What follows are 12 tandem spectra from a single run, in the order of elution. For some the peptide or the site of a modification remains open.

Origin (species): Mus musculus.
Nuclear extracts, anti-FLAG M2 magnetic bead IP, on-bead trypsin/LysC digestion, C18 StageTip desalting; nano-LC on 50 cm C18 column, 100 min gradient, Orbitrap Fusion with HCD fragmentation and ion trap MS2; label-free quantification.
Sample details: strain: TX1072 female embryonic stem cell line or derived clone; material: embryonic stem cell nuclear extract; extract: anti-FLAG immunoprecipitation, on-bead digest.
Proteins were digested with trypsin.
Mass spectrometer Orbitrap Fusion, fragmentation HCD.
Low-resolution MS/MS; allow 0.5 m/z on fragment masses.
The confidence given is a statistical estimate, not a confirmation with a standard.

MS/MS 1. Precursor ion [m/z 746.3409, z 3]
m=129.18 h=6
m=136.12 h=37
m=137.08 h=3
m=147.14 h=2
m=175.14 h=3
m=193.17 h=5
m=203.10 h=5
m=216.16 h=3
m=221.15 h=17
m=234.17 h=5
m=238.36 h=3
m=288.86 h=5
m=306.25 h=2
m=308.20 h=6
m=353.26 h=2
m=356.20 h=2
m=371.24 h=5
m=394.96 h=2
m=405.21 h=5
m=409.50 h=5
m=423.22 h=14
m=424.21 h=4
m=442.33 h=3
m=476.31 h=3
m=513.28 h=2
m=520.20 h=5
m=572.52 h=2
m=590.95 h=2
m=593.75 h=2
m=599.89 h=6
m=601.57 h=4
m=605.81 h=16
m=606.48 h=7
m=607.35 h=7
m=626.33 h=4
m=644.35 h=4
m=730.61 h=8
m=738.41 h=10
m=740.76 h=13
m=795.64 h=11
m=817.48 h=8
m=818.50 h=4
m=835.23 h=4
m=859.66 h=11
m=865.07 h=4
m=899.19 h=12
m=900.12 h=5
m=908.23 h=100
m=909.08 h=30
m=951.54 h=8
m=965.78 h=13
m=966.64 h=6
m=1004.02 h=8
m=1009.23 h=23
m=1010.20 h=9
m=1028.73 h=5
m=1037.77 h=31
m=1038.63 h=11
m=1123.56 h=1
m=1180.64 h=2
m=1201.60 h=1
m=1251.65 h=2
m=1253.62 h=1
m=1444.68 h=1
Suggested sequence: YGSDPEEEEYRQQLAAHSK
Match probability: 0.99
Mass error: -1.1 ppm
Bonds covered: 13 of 18
Protein: Tight junction protein 2 (Tjp2, Q9Z0U1)
Stretches of unproven order: Y10-Q13
Ions assigned: [(147.14, "y1"), (234.17, "y2"), (371.24, "y3"), (442.33, "y4"), (513.28, "y5"), (626.33, "y6"), (1201.60, "y10"), (601.57, "y10²⁺"), (730.61, "y12²⁺"), (859.66, "y14²⁺"), (908.23, "y15²⁺"), (605.81, "y15³⁺"), (965.78, "y16²⁺"), (1009.23, "y17²⁺"), (1037.77, "y18²⁺"), (221.15, "b2"), (308.20, "b3"), (423.22, "b4"), (520.20, "b5"), (129.18, "y1-H2O"), (216.16, "y2-H2O"), (203.10, "b2-H2O"), (405.21, "b4-H2O"), (193.17, "a2"), (740.76, "precursor-H2O³⁺"), (136.12, "imm. Y")]

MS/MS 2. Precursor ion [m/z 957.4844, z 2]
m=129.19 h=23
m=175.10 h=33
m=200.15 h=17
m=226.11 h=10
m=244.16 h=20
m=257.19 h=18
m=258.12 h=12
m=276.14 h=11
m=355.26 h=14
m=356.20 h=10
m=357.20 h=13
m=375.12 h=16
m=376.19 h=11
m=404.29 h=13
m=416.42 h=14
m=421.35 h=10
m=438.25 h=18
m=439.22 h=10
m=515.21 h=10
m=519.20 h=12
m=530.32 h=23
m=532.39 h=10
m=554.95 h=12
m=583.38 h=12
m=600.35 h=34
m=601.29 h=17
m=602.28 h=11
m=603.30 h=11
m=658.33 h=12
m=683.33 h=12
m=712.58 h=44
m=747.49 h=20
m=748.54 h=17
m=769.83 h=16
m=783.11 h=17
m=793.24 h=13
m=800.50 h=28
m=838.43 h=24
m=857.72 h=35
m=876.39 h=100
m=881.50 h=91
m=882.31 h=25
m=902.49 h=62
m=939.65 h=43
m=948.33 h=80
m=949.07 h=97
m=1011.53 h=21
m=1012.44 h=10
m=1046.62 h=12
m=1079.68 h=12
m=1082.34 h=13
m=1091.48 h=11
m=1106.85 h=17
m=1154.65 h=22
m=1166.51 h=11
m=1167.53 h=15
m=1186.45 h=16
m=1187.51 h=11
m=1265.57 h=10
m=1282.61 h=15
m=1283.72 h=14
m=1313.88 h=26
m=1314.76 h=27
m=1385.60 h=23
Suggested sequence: AQGFQVEYKDFPKNNK isolated at M+1
Match probability: 0.98
Bonds covered: 8 of 15
Protein: Double-stranded RNA-binding protein Staufen homolog 1 (Stau1, Q9Z108)
Stretches of unproven order: A1-Q2, E7-D10, P12-K13, N14-K16
Ions assigned: [(375.12, "y3"), (600.35, "y5"), (747.49, "y6"), (1282.61, "y10"), (857.72, "y14²⁺"), (200.15, "b2"), (257.19, "b3"), (404.29, "b4"), (532.39, "b5"), (1166.51, "b10"), (129.19, "y1-H2O"), (244.16, "y2-NH3"), (357.20, "y3-H2O"), (583.38, "y5-NH3"), (515.21, "b5-NH3"), (948.33, "precursor-H2O²⁺"), (601.29, "y5 13C"), (1283.72, "y10 13C")]

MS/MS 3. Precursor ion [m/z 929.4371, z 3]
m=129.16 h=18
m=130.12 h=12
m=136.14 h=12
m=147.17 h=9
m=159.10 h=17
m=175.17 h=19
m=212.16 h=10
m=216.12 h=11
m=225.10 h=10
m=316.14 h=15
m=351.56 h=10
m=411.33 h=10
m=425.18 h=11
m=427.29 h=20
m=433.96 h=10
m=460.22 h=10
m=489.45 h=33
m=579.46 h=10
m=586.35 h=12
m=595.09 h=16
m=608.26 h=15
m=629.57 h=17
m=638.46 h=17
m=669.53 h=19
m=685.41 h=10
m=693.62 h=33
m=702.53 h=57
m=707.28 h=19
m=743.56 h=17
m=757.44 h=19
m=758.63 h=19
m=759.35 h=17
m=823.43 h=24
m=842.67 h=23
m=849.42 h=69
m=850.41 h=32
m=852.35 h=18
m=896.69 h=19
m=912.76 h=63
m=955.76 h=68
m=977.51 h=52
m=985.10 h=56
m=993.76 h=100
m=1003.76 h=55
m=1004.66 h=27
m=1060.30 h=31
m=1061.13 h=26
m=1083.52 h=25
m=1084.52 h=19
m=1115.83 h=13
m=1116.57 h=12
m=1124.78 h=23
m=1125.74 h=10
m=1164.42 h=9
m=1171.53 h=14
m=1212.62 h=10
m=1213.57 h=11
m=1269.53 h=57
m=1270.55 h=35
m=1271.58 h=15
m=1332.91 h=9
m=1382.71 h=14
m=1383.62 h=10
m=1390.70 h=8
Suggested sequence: HSTPHAAFQPNSQIGEEMSQNSFIK isolated at M+1
Match probability: 0.55
Other contenders: HSTPHAAFQPN[Deamidated]SQIGEEMSQNSFIK (prob. 0.20); HSTPHAAFQPNSQ[Deamidated]IGEEMSQNSFIK (prob. 0.10); anything else (prob. 0.15)
Protein: Apoptotic chromatin condensation inducer in the nucleus (Acin1, Q9JIX8)
Ions assigned (best match): [(147.17, "y1"), (608.26, "y5"), (823.43, "y7"), (1083.52, "y9"), (1212.62, "y10"), (1269.53, "y11"), (1382.71, "y12"), (225.10, "b2"), (212.16, "b4²⁺"), (316.14, "b6²⁺"), (849.42, "b8"), (425.18, "b8²⁺"), (977.51, "b9"), (489.45, "b9²⁺"), (595.09, "b11²⁺"), (638.46, "b12²⁺"), (702.53, "b13²⁺"), (852.35, "b16²⁺"), (129.16, "y1-H2O"), (1171.53, "b11-NH3"), (693.62, "b13-H2O²⁺"), (850.41, "b8 13C"), (1084.52, "y9 13C"), (1270.55, "y11 13C"), (1383.62, "y12 13C")]

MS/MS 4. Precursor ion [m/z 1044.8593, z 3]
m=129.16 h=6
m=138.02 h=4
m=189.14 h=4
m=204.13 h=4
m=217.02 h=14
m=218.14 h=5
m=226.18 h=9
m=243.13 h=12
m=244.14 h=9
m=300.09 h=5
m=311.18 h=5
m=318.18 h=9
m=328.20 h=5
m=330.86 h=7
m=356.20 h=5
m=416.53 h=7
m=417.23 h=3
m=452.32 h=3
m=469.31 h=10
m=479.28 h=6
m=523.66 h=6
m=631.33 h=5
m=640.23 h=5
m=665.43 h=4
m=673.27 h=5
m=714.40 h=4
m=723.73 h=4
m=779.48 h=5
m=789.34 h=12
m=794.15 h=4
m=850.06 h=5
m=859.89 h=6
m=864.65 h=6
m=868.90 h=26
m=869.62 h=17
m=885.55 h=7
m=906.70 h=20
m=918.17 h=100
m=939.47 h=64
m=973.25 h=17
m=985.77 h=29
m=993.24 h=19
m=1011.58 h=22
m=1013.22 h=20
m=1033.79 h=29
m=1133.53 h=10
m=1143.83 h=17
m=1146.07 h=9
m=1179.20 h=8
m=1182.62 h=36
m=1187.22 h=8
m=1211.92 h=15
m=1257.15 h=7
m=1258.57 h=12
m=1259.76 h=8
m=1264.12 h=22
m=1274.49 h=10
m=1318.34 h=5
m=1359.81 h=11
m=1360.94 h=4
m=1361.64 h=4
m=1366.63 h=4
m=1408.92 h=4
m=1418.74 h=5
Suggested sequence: SETPGNSSSPQLLPPKSS[Phospho]PDPAVNPVPKPK
Match probability: 0.75
Other contenders: SETPGNSSSPQLLPPKS[Phospho]SPDPAVNPVPKPK (prob. 0.20)
These differ only in where the modification sits.
Protein: DENN domain-containing protein 2B (Dennd2b, Q924W7)
Ions assigned (best match): [(469.31, "y4"), (665.43, "y6"), (779.48, "y7"), (1258.57, "y12"), (869.62, "y16²⁺"), (918.17, "y17²⁺"), (1143.83, "y21²⁺"), (1187.22, "y22²⁺"), (1359.81, "y26²⁺"), (939.47, "y27³⁺"), (217.02, "b2"), (318.18, "b3"), (673.27, "b7"), (129.16, "y1-H2O"), (226.18, "y2-H2O"), (452.32, "y4-NH3"), (300.09, "b3-H2O"), (189.14, "a2"), (906.70, "y27-H3PO4³⁺ or y26³⁺"), (1259.76, "y12 13C")]

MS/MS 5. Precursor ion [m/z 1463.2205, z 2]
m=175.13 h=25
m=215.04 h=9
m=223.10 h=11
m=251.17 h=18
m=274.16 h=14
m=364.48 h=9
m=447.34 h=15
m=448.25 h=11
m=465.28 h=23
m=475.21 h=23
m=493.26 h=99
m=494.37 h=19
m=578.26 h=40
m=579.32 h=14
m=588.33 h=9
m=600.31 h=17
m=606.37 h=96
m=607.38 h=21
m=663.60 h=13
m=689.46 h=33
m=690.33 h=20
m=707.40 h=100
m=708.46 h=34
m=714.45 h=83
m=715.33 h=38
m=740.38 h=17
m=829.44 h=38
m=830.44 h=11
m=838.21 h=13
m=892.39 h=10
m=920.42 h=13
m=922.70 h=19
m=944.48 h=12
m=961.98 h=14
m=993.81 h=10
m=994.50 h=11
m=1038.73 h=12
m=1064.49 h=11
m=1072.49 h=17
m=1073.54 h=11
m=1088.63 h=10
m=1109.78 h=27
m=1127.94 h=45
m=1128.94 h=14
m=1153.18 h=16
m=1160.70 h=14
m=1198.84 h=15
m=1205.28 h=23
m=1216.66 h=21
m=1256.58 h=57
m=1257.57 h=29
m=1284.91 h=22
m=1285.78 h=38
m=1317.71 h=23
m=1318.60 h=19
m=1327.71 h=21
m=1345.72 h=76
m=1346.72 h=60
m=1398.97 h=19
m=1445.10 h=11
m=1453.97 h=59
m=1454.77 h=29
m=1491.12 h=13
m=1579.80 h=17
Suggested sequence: ELLHITPGGGLQEPPEPSQDDNPTQVR isolated at M+1
Match probability: 0.90
Bonds covered: 14 of 26
Protein: Protein Shroom2 (Shroom2, A2ALU4)
Stretches of unproven order: E1-H4, P7-L11, P14-E16, P17-S18, P23-Q25
Ions assigned: [(175.13, "y1"), (274.16, "y2"), (600.31, "y5"), (714.45, "y6"), (829.44, "y7"), (944.48, "y8"), (1072.49, "y9"), (1256.58, "y11"), (1579.80, "y14"), (1109.78, "y21²⁺"), (493.26, "b4"), (606.37, "b5"), (707.40, "b6"), (1088.63, "b11"), (1216.66, "b12"), (1345.72, "b13"), (475.21, "b4-H2O"), (588.33, "b5-H2O"), (689.46, "b6-H2O"), (1327.71, "b13-H2O"), (215.04, "a2"), (465.28, "a4"), (1453.97, "precursor-H2O²⁺"), (494.37, "b4 13C"), (607.38, "b5 13C"), (708.46, "b6 13C"), (715.33, "y6 13C"), (830.44, "y7 13C"), (1073.54, "y9 13C"), (1257.57, "y11 13C"), (1346.72, "b13 13C")]

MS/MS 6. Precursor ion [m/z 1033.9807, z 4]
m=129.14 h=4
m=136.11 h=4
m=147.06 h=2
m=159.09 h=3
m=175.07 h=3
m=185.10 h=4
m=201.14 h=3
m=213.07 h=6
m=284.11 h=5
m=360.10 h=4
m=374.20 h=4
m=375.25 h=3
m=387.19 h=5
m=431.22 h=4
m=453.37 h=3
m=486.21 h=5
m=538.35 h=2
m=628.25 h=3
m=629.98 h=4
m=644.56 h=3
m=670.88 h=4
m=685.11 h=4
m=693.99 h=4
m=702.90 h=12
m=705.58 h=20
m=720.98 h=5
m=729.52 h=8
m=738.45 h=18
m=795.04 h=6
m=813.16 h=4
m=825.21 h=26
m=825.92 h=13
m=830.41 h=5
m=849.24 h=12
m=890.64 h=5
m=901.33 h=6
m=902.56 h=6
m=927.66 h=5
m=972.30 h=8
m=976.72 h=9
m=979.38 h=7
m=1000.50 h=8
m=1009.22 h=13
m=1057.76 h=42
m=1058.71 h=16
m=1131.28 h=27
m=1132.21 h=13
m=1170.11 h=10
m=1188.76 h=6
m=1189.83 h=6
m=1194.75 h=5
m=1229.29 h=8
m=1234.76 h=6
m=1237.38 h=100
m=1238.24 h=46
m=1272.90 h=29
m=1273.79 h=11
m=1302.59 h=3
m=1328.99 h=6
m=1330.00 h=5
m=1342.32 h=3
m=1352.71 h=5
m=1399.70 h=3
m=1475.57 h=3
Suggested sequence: SDTTVESSHSGSNDAIAPDFPPQMLGTRDDDLSNTVNIK isolated at M+1
Match probability: 0.75
Other contenders: anything else (prob. 0.25)
Ions assigned: [(147.06, "y1"), (374.20, "y3"), (1009.22, "y18²⁺"), (1057.76, "y19²⁺"), (705.58, "y19³⁺"), (1131.28, "y20²⁺"), (1188.76, "y21²⁺"), (1237.38, "y22²⁺"), (825.21, "y22³⁺"), (1272.90, "y23²⁺"), (849.24, "y23³⁺"), (702.90, "b14²⁺"), (1475.57, "b15"), (738.45, "b15²⁺"), (795.04, "b16²⁺"), (830.41, "b17²⁺"), (129.14, "y1-H2O"), (185.10, "b2-H2O"), (387.19, "b4-H2O"), (486.21, "b5-H2O"), (729.52, "b15-H2O²⁺"), (175.07, "a2")]

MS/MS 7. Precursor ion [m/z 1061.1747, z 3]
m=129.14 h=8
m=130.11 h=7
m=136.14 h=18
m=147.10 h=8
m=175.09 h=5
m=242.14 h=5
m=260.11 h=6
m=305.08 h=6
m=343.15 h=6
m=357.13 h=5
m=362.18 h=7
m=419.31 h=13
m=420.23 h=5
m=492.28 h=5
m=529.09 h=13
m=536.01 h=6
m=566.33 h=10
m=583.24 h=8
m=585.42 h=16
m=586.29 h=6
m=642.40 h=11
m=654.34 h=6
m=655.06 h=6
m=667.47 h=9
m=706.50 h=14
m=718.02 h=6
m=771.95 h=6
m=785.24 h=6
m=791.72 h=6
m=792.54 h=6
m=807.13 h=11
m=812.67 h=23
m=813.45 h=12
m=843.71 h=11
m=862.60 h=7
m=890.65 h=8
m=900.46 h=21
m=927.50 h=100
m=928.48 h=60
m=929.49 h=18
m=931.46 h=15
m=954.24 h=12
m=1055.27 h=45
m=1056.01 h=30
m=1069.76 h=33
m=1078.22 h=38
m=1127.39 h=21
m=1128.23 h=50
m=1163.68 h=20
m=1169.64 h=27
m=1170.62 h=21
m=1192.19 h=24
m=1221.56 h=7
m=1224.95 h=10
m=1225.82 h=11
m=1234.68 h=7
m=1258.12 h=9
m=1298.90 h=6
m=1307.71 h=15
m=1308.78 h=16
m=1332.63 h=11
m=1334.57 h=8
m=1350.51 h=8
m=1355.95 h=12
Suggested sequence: ISRVEAEDLGVYYCFQGSHVPYTFGGGTK isolated at M+1
Match probability: 0.85
Other contenders: anything else (prob. 0.15)
Bonds covered: 15 of 28
Stretches of unproven order: I1-E5, A6-D8, L9-G10, C14-Q16, G17-S18, P21-Y22, G26-T28
Ions assigned: [(147.10, "y1"), (362.18, "y4"), (419.31, "y5"), (566.33, "y6"), (667.47, "y7"), (927.50, "y9"), (1163.68, "y11"), (1307.71, "y13"), (654.34, "y13²⁺"), (843.71, "y16²⁺"), (1056.01, "y19²⁺"), (1298.90, "y24²⁺"), (585.42, "b5"), (900.46, "b8"), (536.01, "b10²⁺"), (1169.64, "b11"), (1332.63, "b12"), (1078.22, "b19²⁺"), (129.14, "y1-H2O"), (1055.27, "precursor-H2O³⁺"), (136.14, "imm. Y"), (586.29, "b5 13C"), (928.48, "y9 13C"), (1170.62, "b11 13C")]

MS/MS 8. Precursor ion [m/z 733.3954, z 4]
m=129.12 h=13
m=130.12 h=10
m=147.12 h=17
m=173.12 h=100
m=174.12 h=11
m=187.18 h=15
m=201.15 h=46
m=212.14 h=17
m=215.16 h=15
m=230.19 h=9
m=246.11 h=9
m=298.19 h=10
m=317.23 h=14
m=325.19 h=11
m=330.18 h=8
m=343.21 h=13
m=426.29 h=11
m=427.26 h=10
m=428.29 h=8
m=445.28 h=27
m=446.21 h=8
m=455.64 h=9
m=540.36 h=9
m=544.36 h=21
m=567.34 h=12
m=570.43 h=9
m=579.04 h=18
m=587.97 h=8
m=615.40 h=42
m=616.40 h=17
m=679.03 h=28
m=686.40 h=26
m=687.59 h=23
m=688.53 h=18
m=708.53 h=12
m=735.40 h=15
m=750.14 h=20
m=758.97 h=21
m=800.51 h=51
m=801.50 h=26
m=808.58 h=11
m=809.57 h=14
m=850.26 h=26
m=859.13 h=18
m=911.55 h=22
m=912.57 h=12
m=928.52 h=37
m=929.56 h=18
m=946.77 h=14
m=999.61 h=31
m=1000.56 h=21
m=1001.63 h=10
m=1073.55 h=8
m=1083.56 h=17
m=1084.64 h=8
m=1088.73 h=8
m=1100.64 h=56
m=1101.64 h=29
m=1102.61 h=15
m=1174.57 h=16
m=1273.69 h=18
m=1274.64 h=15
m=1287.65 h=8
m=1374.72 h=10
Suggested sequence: SLEDALNRTSSVTLQTITAQNAAVQAVK isolated at M+1
Match probability: 0.85
Other contenders: anything else (prob. 0.15)
Bonds covered: 18 of 27
Protein: MICOS complex subunit Mic60 (Immt, Q8CAQ8)
Stretches of unproven order: S1-L2, D4-S11, L14-Q15
Ions assigned: [(147.12, "y1"), (246.11, "y2"), (317.23, "y3"), (445.28, "y4"), (544.36, "y5"), (615.40, "y6"), (686.40, "y7"), (800.51, "y8"), (928.52, "y9"), (999.61, "y10"), (1100.64, "y11"), (201.15, "b2"), (330.18, "b3"), (1174.57, "b11"), (587.97, "b11²⁺"), (1273.69, "b12"), (1374.72, "b13"), (808.58, "b15²⁺"), (859.13, "b16²⁺"), (129.12, "y1-H2O"), (911.55, "y9-NH3"), (1083.56, "y11-NH3"), (735.40, "b14-H2O²⁺"), (173.12, "a2"), (446.21, "y4 13C"), (616.40, "y6 13C"), (801.50, "y8 13C"), (912.57, "y9-NH3 13C"), (929.56, "y9 13C"), (1084.64, "y11-NH3 13C"), (1101.64, "y11 13C"), (1274.64, "b12 13C")]

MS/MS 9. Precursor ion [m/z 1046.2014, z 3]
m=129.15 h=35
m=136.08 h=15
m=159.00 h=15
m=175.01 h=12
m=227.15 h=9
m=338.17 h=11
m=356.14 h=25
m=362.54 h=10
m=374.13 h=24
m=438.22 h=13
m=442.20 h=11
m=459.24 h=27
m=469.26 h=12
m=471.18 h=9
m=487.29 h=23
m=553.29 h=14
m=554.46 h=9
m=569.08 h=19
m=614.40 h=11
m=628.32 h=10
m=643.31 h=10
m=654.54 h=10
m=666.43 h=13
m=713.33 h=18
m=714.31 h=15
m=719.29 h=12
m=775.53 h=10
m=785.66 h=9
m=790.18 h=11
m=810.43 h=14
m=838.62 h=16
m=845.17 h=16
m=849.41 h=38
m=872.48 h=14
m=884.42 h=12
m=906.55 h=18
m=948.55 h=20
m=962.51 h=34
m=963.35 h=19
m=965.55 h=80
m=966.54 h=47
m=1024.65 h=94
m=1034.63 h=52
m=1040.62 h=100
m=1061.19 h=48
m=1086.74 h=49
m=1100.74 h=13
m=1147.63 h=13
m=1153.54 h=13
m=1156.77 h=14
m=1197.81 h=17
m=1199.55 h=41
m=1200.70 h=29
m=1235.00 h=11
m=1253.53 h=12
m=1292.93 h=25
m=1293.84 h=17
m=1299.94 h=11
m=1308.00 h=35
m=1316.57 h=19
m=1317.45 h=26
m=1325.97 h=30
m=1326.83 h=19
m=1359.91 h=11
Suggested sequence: SAASGIPYHSEVPVSLKEAIC[Dioxidation]EVALDYKK
Match probability: 0.35
Other contenders: anything else (prob. 0.65)
Ions assigned: [(438.22, "y3"), (553.29, "y4"), (666.43, "y5"), (965.55, "y8"), (1325.97, "y23²⁺"), (159.00, "b2"), (374.13, "b5"), (487.29, "b6"), (884.42, "b9"), (1199.55, "b12"), (962.51, "b19²⁺"), (1086.74, "b21²⁺"), (1292.93, "b25²⁺"), (129.15, "y1-H2O"), (948.55, "y8-NH3"), (356.14, "b5-H2O"), (469.26, "b6-H2O"), (459.24, "a6"), (1100.74, "y9 or b11"), (1040.62, "precursor-H2O³⁺"), (136.08, "imm. Y"), (966.54, "y8 13C")]

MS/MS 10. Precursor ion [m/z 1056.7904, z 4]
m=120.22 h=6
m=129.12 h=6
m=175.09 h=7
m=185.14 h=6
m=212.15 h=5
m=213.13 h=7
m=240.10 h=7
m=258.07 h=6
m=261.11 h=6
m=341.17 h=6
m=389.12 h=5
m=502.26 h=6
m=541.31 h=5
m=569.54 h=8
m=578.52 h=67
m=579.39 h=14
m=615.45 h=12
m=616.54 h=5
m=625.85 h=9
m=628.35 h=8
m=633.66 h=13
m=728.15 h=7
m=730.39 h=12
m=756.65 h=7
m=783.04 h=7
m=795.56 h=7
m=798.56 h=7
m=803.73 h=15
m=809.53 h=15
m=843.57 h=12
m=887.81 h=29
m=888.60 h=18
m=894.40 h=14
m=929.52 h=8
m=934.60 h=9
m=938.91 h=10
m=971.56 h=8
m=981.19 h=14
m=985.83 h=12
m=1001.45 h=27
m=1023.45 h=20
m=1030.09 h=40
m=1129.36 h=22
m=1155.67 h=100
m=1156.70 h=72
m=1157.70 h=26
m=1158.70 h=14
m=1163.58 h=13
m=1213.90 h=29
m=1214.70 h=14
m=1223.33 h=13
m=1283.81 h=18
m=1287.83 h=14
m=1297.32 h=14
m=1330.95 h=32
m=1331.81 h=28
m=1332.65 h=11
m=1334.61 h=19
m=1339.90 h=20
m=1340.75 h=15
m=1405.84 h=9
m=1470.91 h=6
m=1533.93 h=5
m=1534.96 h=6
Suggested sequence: VLLALFCHEPCRPLHQLATDSTFSMEQPGGTLDLTLIR isolated at M+1
Match probability: 0.85
Other contenders: anything else (prob. 0.15)
Bonds covered: 12 of 37
Protein: Transcription intermediary factor 1-beta (Trim28, Q62318)
Stretches of unproven order: V1-L2, L3-Q16, L17-F23, M25-E26, P28-G29, G30-T31, T35-I37
Ions assigned: [(175.09, "y1"), (502.26, "y4"), (615.45, "y5"), (730.39, "y6"), (843.57, "y7"), (1001.45, "y9"), (1155.67, "y11"), (578.52, "y11²⁺"), (1283.81, "y12"), (213.13, "b2"), (929.52, "b16²⁺"), (1297.32, "b23²⁺"), (894.40, "b24³⁺"), (1470.91, "b26²⁺"), (981.19, "b26³⁺"), (1534.96, "b27²⁺"), (185.14, "a2"), (120.22, "imm. F"), (616.54, "y5 13C"), (1156.70, "y11 13C")]

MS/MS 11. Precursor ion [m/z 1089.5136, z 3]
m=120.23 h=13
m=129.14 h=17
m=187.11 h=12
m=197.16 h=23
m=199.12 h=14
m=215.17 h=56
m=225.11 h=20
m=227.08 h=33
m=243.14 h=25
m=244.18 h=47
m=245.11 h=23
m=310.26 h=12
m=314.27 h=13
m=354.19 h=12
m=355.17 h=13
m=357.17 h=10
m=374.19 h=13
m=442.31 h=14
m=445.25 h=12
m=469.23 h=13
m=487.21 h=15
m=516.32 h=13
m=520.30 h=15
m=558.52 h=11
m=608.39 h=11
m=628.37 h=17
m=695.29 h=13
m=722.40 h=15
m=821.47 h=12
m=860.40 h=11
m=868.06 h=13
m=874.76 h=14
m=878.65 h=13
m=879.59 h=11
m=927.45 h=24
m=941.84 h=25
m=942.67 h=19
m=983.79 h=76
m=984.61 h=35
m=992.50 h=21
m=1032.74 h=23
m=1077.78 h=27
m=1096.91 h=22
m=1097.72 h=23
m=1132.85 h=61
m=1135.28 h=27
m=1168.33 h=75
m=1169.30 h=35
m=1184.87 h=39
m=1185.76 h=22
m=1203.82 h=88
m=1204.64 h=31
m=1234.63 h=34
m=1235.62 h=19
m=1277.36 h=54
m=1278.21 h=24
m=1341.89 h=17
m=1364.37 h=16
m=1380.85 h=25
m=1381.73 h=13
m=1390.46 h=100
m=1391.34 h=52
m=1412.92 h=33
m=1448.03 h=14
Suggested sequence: ELEDPEFAAAETLDRTGSVLEN[Deamidated]GVSDFEPK
Match probability: 0.40
Other contenders: ELEDPEFAAAETLDRTGSVLENGVSDFEPK isolated at M+1 (prob. 0.35); anything else (prob. 0.25)
Ions assigned (best match): [(244.18, "y2"), (520.30, "y4"), (722.40, "y6"), (821.47, "y7"), (878.65, "y8"), (1097.72, "y20²⁺"), (1132.85, "y21²⁺"), (1168.33, "y22²⁺"), (1203.82, "y23²⁺"), (1277.36, "y24²⁺"), (1390.46, "y26²⁺"), (243.14, "b2"), (487.21, "b4"), (860.40, "b7"), (129.14, "y1-H2O"), (225.11, "b2-H2O"), (354.19, "b3-H2O"), (469.23, "b4-H2O"), (695.29, "b6-H2O"), (215.17, "a2"), (355.17, "y3-H2O or b3-NH3"), (1448.03, "b27²⁺ or y27²⁺"), (120.23, "imm. F")]

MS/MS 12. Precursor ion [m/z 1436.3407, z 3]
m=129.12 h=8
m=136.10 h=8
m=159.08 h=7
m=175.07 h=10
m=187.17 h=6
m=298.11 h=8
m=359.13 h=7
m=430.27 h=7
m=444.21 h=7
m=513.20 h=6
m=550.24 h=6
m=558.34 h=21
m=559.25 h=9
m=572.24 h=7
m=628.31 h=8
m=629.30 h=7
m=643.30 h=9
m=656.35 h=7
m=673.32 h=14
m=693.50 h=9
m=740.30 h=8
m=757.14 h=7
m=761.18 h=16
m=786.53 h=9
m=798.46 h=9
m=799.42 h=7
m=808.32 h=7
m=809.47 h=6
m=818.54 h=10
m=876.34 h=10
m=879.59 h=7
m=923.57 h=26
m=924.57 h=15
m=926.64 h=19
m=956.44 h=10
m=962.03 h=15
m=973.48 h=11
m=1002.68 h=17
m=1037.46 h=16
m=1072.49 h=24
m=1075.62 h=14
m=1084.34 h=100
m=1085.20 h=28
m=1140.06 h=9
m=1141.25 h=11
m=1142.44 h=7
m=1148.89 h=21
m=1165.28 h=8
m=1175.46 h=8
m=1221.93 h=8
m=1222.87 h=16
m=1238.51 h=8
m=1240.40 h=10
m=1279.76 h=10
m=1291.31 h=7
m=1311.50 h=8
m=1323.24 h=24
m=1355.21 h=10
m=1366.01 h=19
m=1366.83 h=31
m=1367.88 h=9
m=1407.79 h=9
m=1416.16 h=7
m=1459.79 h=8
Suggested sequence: VSEQNDADNVSVMSVSSN[Deamidated]FEPFATDDLGNTVIHLDQALAR
Match probability: 0.85
Other contenders: anything else (prob. 0.15)
Mass error: +0.7 ppm
Bonds covered: 20 of 39
Protein: Pericentriolar material 1 protein (Pcm1, Q9R0L6)
Stretches of unproven order: V1-S2, E3-Q4, N5-N9, S11-S14, N18-F19, P21-F22, T24-D25, G28-I32, L34-Q36, L38-A39
Ions assigned: [(175.07, "y1"), (359.13, "y3"), (430.27, "y4"), (786.53, "y7"), (923.57, "y8"), (1407.79, "y13"), (761.18, "y14²⁺"), (818.54, "y15²⁺"), (926.64, "y17²⁺"), (962.03, "y18²⁺"), (1084.34, "y20²⁺"), (1148.89, "y21²⁺"), (1279.76, "y23²⁺"), (1323.24, "y24²⁺"), (1366.83, "y25²⁺"), (1416.16, "y26²⁺"), (187.17, "b2"), (444.21, "b4"), (973.48, "b9"), (1072.49, "b10"), (298.11, "b3-H2O"), (956.44, "b9-NH3"), (159.08, "a2"), (558.34, "y5 or b5"), (673.32, "b6 or y6"), (924.57, "y8 13C")]